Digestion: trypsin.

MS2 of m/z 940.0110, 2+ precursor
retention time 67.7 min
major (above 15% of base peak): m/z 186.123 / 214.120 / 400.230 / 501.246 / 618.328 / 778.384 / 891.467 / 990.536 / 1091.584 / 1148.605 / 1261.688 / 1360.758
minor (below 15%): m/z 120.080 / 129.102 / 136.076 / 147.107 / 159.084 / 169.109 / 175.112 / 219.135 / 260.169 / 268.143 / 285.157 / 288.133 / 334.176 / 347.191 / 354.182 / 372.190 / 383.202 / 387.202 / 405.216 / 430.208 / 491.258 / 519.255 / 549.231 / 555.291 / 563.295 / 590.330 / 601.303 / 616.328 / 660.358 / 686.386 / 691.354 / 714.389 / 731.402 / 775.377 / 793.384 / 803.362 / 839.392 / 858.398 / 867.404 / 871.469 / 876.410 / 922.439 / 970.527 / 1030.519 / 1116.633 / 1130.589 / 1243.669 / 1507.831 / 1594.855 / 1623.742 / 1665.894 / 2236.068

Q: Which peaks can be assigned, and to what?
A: {"400.230": "y3 +PQR", "563.295": "y4 +Y", "691.354": "y5 +Q", "778.384": "y6 +S", "891.467": "y7 +I", "990.536": "y8 +V", "1091.584": "y9 +T", "1148.605": "y10 +G", "1261.688": "y11 +L", "1360.758": "y12 +V", "1507.831": "y13 +F", "1594.855": "y14 +S", "1665.894": "y15 +A", "214.120": "b2 +NV", "285.157": "b3 +A", "372.190": "b4 +S", "519.255": "b5 +F", "618.328": "b6 +V", "731.402": "b7 +L", "383.202": "y3-NH3", "1130.589": "y10-H2O", "1243.669": "y11-H2O", "501.246": "b5-H2O", "601.303": "b6-NH3", "714.389": "b7-NH3", "871.469": "b9-H2O", "970.527": "b10-H2O", "186.123": "a2", "491.258": "a5", "590.330": "a6", "334.176": "int(SFV)", "405.216": "int(VASF)", "120.080": "Imm-F", "136.076": "Imm-Y"}

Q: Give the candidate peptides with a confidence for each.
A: NVASFVLGTVISQYPQR (confidence 0.99)